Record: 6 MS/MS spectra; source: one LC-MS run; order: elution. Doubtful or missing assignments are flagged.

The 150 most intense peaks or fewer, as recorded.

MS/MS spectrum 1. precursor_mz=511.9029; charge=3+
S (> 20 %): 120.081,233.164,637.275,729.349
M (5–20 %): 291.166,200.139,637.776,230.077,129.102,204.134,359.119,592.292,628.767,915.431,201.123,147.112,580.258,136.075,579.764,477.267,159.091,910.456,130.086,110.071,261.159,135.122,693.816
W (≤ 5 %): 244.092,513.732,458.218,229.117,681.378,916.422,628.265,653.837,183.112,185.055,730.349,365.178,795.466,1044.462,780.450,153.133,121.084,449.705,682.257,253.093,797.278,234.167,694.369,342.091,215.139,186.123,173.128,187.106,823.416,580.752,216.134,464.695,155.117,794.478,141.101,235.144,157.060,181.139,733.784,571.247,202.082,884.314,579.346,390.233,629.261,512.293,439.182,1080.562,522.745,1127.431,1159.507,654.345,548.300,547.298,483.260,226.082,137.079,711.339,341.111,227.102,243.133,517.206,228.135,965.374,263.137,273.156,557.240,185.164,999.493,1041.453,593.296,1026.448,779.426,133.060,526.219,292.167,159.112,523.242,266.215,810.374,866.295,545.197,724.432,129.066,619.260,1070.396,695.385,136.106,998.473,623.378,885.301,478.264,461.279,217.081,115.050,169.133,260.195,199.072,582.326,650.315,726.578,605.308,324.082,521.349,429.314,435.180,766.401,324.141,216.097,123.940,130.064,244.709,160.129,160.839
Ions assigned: 110.071: immonium H, 120.081: immonium F, 121.084: immonium F iso1, 129.102: y1-H2O, 130.086: y1-NH3, 147.112: y1, 159.091: immonium W, 186.123: y2-H2O, 187.106: y2-NH3, 200.139: IN-CO internal, 202.082: NN(+0.98)-CO internal, 204.134: y2, 228.135: IN internal, 230.077: NN(+0.98) internal, 233.164: a2, 234.167: a2 iso1, 253.093: HD internal, 261.159: b2, 273.156: y3-H2O, 291.166: y3, 292.167: y3 iso1, 341.111: NN(+0.98)E-H2O internal, 359.119: NN(+0.98)E internal, 365.178: y7^2+, 390.233: y4, 449.705: y8-NH3^2+, 458.218: y8^2+, 477.267: y5, 513.732: y9-H2O^2+, 522.745: y9^2+, 523.242: y9^2+ iso1, 545.197: NN(+0.98)EW internal, 571.247: y10-H2O^2+, 580.258: y10^2+, 592.292: y6, 593.296: y6 iso1, 628.265: y11-H2O^2+, 628.767: y11-NH3^2+, 637.275: y11^2+, 637.776: y11^2+ iso1, 693.816: y12^2+, 711.339: y7-H2O, 729.349: y7, 730.349: y7 iso1, 915.431: y8, 1044.462: y9, 1127.431: b9-NH3, 1159.507: y10
First choice: FINN(+0.98)EWHDSVSGK - 0.60; else FIN(+0.98)NEWHDSVSGK - 0.35
Same sequence; the site is what is uncertain.
Protein match: Aldehyde dehydrogenase 1A1 (ALDH1A1, P00352)
Protein positions: 24-36
Precursor neutral mass: 1532.687 Da

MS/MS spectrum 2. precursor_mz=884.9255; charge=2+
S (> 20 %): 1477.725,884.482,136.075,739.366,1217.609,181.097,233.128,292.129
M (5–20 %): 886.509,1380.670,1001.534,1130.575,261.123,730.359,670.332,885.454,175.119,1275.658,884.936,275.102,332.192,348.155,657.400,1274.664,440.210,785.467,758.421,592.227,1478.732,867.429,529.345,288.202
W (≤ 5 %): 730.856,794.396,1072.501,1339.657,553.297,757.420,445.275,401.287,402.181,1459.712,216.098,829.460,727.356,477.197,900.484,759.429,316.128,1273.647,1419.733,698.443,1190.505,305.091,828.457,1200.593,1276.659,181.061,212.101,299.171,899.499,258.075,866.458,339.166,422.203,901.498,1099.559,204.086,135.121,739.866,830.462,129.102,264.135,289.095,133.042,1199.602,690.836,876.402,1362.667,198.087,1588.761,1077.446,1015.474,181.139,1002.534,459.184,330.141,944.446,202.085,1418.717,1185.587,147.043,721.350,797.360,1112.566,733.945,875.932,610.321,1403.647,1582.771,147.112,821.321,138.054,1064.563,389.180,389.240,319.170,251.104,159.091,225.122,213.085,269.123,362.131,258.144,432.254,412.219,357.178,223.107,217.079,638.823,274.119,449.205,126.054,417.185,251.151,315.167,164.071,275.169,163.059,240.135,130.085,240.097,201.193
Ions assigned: 136.075: immonium Y, 175.119: y1, 217.079: SE internal, 223.107: YS-CO internal, 233.128: PY-CO internal, 251.104: YS internal, 261.123: PY internal, 264.135: a2, 274.119: b2-H2O, 275.102: b2-NH3, 288.202: y2, 292.129: b2, 330.141: PYS-H2O internal, 348.155: PYS internal, 389.180: b3, 401.287: y3, 477.197: PYSE internal, 529.345: y4, 592.227: PYSED internal, 657.400: y5, 690.836: y11^2+, 730.359: y12-H2O^2+, 730.856: y12-H2O^2+ iso1, 739.366: y12^2+, 739.866: y12^2+ iso1, 785.467: y6, 794.396: y13-H2O^2+, 1001.534: y8, 1002.534: y8 iso1, 1112.566: y9-H2O, 1130.575: y9, 1199.602: y10-H2O, 1200.593: y10-NH3, 1217.609: y10, 1362.667: y11-H2O, 1380.670: y11, 1459.712: y12-H2O, 1477.725: y12, 1478.732: y12 iso1, 1588.761: y13-NH3
First choice: YQPYSEDTQQQIIR - 0.99
Calculated monoisotopic mass: 1767.8428 Da
Protein match: AP-3 complex subunit sigma-1 (AP3S1, Q92572)
Protein positions: 20-33
Precursor neutral mass: 1767.836 Da

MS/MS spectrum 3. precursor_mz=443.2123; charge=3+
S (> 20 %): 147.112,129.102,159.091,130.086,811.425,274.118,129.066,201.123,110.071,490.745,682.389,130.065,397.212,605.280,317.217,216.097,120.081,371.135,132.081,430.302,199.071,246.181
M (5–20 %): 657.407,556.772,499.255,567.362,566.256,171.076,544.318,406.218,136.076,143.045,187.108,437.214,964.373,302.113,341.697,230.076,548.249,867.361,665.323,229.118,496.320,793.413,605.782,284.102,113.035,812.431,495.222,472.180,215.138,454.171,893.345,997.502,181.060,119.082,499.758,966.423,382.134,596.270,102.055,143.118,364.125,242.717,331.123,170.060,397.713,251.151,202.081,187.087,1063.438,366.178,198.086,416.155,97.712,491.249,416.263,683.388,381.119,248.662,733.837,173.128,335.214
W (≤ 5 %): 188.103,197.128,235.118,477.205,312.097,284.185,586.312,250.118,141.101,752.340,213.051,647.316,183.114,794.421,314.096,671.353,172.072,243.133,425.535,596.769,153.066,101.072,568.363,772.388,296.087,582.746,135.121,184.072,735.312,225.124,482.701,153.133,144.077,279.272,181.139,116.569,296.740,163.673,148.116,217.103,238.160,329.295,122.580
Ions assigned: 102.055: immonium E, 110.071: immonium H, 129.102: y1-H2O, 130.086: y1-NH3, 147.112: y1, 148.116: y1 iso1, 159.091: immonium W, 188.103: a2, 198.086: b2-H2O, 199.071: b2-NH3, 202.081: NN(+0.98)-CO internal, 216.097: b2, 217.103: b2 iso1, 230.076: NN(+0.98) internal, 246.181: y2, 251.151: HL internal, 274.118: N(+0.98)W-CO internal, 284.185: y5^2+, 302.113: N(+0.98)W internal, 314.096: b3-NH3, 317.217: y3, 331.123: b3, 341.697: y6^2+, 364.125: EDH-H2O internal, 366.178: DHL internal, 382.134: EDH internal, 397.212: y7-H2O^2+, 397.713: y7-H2O^2+ iso1, 406.218: y7^2+, 416.155: NN(+0.98)W internal, 430.302: y4, 437.214: p-H2O^3+, 490.745: y8-NH3^2+, 491.249: y8-NH3^2+ iso1, 495.222: EDHL internal, 499.255: y8^2+, 499.758: y8^2+ iso1, 556.772: y9^2+, 567.362: y5, 568.363: y5 iso1, 582.746: b10-NH3^2+, 605.280: y10-NH3^2+, 605.782: y10-NH3^2+ iso1, 682.389: y6, 683.388: y6 iso1, 793.413: y7-H2O, 794.421: y7-H2O iso1, 811.425: y7, 812.431: y7 iso1, 997.502: y8
First choice: TNN(+0.98)WEDHLAVK - 0.99
Calculated monoisotopic mass: 1326.6204 Da
Protein match: Putative heat shock protein HSP 90-alpha A5 (HSP90AA5P, Q58FG0)
Protein positions: 141-151
Precursor neutral mass: 1326.615 Da

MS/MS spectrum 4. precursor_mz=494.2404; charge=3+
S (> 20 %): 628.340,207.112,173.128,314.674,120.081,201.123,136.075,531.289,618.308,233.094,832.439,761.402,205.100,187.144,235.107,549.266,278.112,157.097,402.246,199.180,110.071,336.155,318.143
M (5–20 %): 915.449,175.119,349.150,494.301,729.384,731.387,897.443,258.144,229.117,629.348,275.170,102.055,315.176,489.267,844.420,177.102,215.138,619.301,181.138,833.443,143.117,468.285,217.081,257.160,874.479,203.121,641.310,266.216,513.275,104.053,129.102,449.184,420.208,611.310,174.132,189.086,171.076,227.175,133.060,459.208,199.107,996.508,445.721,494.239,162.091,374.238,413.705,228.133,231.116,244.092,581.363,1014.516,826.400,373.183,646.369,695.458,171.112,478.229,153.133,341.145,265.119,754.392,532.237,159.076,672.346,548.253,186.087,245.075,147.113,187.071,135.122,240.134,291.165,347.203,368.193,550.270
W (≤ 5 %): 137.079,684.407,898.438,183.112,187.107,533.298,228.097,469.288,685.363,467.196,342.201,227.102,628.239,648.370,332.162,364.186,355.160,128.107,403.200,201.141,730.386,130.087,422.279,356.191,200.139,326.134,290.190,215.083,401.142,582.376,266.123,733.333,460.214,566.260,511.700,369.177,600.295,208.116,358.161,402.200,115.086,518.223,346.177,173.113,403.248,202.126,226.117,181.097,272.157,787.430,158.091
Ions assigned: 102.055: immonium E, 104.053: immonium M, 120.081: immonium F, 158.091: y1-NH3, 175.119: y1, 207.112: a2, 208.116: a2 iso1, 235.107: b2, 314.674: y5^2+, 315.176: y5^2+ iso1, 318.143: b3-H2O, 332.162: TMV internal, 336.155: b3, 341.145: PEN internal, 356.191: y6-H2O^2+, 402.246: y3, 403.200: TMVA internal, 403.248: y3 iso1, 413.705: y7-H2O^2+, 449.184: b4-H2O, 467.196: b4, 494.239: p^3+, 513.275: y4-H2O, 531.289: y4, 548.253: b5-H2O, 566.260: b5, 611.310: y5-NH3, 628.340: y5, 629.348: y5 iso1, 729.384: y6, 730.386: y6 iso1, 826.400: y7-H2O, 844.420: y7, 897.443: y8-H2O, 915.449: y8, 996.508: y9-H2O, 1014.516: y9
First choice: SFTMVADTPENLR - 0.99
Calculated monoisotopic mass: 1479.7028 Da
Protein match: LIM and SH3 domain protein 1 (LASP1, Q14847)
Protein positions: 61-73
Precursor neutral mass: 1479.699 Da

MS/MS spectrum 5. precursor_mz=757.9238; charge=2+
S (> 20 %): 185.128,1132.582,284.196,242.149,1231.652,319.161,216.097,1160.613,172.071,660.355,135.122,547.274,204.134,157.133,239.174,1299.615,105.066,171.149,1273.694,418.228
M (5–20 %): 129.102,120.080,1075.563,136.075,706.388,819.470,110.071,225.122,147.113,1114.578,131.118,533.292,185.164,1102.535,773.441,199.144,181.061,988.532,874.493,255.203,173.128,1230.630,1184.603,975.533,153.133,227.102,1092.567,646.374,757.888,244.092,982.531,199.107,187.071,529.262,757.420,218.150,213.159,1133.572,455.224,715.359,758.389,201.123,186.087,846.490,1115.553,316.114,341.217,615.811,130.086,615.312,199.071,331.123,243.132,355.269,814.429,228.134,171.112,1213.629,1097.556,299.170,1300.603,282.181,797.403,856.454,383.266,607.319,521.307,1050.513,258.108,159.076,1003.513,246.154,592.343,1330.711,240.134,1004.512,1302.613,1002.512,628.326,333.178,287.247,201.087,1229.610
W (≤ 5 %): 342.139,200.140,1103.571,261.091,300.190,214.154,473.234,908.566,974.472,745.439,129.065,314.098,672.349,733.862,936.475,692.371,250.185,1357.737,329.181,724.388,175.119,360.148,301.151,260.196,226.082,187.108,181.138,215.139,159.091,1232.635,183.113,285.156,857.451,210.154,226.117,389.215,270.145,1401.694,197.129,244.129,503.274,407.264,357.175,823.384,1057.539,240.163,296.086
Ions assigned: 129.102: y1-H2O, 130.086: y1-NH3, 147.113: y1, 157.133: a2, 185.128: b2, 187.108: y2-NH3, 204.134: y2, 226.117: VGS-H2O internal, 244.129: VGS internal, 284.196: b3, 301.151: y3-H2O, 319.161: y3, 329.181: NTI internal, 355.269: a4, 360.148: GSNT internal, 383.266: b4, 418.228: y4, 529.262: y5-H2O, 547.274: y5, 607.319: y12-H2O^2+, 660.355: y6, 692.371: y14-H2O^2+, 773.441: y7, 874.493: y8, 988.532: y9, 1075.563: y10, 1114.578: y11-H2O, 1115.553: y11-NH3, 1132.582: y11, 1213.629: y12-H2O, 1231.652: y12, 1330.711: y13
First choice: LAVVGSNTIIEVN(+0.98)GK - 0.99
Calculated monoisotopic mass: 1513.8352 Da
Protein match: Septin-7 (SEPTIN7, Q16181)
Protein positions: 246-260
Precursor neutral mass: 1513.833 Da

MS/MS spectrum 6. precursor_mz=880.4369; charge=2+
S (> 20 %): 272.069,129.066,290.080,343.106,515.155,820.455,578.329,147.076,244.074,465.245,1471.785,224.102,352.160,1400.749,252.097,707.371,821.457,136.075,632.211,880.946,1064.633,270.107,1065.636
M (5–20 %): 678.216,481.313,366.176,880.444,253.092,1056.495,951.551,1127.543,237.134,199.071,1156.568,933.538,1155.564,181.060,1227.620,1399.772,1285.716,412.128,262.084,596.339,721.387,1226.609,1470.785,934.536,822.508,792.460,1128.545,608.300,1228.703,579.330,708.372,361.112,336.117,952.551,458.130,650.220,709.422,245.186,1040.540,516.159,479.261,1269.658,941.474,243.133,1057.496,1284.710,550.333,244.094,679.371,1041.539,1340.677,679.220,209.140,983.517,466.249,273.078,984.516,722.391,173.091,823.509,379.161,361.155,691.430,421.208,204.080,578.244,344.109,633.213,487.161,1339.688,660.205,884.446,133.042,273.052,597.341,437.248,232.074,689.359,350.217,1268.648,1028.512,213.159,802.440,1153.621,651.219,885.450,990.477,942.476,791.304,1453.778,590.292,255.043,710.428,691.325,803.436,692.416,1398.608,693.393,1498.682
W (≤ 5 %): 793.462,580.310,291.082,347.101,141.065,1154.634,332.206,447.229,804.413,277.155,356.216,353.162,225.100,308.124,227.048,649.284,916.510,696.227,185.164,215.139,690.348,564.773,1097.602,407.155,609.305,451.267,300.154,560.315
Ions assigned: 133.042: immonium C(cam), 136.075: immonium Y, 244.094: AN(+0.98)G internal, 245.186: y2, 262.084: a2, 272.069: b2-H2O, 290.080: b2, 291.082: b2 iso1, 336.117: N(+0.98)GY internal, 343.106: b3-H2O, 344.109: b3-H2O iso1, 347.101: C(+57.02)AN(+0.98) internal, 350.217: HVL internal, 352.160: DHV internal, 353.162: DHV internal iso1, 356.216: LEL internal, 366.176: LDH internal, 407.155: AN(+0.98)GY internal, 458.130: b4-H2O, 465.245: LDHV internal, 466.249: LDHV internal iso1, 479.261: LLDH internal, 481.313: y4, 515.155: b5-H2O, 516.159: b5-H2O iso1, 578.329: y5-H2O, 579.330: y5-H2O iso1, 596.339: y5, 597.341: y5 iso1, 678.216: b6-H2O, 679.220: b6-H2O iso1, 696.227: b6, 709.422: y6, 710.428: y6 iso1, 791.304: b7-H2O, 822.508: y7, 823.509: y7 iso1, 933.538: y8-H2O, 934.536: y8-H2O iso1, 951.551: y8, 952.551: y8 iso1, 1064.633: y9, 1065.636: y9 iso1, 1284.710: y11, 1398.608: b12-H2O, 1470.785: y13
First choice: EC(+57.02)AN(+0.98)GYLELLDHVLL - 0.99
Calculated monoisotopic mass: 1758.8498 Da
Protein match: Talin-1 (TLN1, Q9Y490)
Protein positions: 2242-2256
Precursor neutral mass: 1758.859 Da

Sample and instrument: This one is from Homo sapiens. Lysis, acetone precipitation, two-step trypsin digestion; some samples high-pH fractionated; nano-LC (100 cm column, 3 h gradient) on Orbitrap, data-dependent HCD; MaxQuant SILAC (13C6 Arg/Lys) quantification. Sample details: strain: HCA2-hTert; material: primary fibroblasts; genotype: ATG7 knockout; treatment: heavy SILAC labeling (13C6 Arg, 13C6 Lys); time: 4 days of labeling; medium: SILAC MEM with 15% dialyzed FBS; setting: confluent quiescent culture. How were the ions fragmented? By HCD.